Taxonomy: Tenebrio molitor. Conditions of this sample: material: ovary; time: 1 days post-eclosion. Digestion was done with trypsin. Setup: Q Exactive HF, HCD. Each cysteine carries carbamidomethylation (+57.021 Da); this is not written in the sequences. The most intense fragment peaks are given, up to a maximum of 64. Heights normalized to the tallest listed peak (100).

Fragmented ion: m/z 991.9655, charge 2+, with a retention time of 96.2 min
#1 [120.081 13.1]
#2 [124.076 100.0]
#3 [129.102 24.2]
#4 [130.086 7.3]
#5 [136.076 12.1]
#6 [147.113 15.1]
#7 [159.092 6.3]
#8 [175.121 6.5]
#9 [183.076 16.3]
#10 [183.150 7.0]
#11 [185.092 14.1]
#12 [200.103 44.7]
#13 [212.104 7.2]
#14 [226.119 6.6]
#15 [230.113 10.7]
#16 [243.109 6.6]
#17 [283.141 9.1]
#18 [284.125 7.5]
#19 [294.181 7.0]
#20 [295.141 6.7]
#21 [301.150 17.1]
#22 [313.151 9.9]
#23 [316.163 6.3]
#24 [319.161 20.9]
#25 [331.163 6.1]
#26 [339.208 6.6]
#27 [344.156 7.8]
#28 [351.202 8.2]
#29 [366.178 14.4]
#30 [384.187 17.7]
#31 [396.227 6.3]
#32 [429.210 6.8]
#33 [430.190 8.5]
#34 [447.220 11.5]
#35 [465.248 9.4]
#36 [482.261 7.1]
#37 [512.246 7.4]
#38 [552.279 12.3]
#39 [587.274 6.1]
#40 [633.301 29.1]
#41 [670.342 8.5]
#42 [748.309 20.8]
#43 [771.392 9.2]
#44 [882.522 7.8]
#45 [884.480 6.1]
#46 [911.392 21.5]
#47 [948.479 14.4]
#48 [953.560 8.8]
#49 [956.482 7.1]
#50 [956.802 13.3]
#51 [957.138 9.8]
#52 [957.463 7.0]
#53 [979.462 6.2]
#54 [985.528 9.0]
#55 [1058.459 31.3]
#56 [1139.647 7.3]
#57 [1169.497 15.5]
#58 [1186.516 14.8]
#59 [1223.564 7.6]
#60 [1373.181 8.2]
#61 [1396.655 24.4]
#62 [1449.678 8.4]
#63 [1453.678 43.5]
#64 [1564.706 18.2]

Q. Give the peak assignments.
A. 147.113 -> y1 +K | 319.161 -> y3 +GD | 447.220 -> y4 +Q | 633.301 -> y5 +W | 911.392 -> y7 +YD | 1058.459 -> y8 +F | 1186.516 -> y9 +Q | 1396.655 -> y11 +PI | 1453.678 -> y12 +G | 200.103 -> b2 +AQ | 301.150 -> b3 +T | 587.274 -> b6 +TQG | 129.102 -> y1-H2O | 130.086 -> y1-NH3 | 429.210 -> y4-H2O | 430.190 -> y4-NH3 | 1169.497 -> y9-NH3 | 1564.706 -> y13-NH3 | 183.076 -> b2-NH3 | 283.141 -> b3-H2O | 284.125 -> b3-NH3 | 384.187 -> b4-H2O | 512.246 -> b5-H2O | 212.104 -> int(QT-H2O) | 230.113 -> int(QT) | 313.151 -> int(QTT-H2O) | 331.163 -> int(QTT) | 396.227 -> int(QGPI) | 552.279 -> int(IQFY) | 120.081 -> F immonium | 136.076 -> Y immonium | 159.092 -> W immonium

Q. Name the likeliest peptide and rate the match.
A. AQTTQGPIQFYDWQGDK
Assignment confidence: 0.99

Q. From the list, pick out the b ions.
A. b2, b3 and b6.

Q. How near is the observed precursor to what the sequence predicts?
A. Theoretical m/z 991.9658; mass error -0.3 ppm.

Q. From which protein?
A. 1-Cys peroxiredoxin (GEV33_013510, A0A8J6H714), residues 14 to 30.

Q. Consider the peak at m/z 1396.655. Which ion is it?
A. m/z 1396.655 is due to y11, that is, the last 11 residues (PIQFYDWQGDK), charge 1+.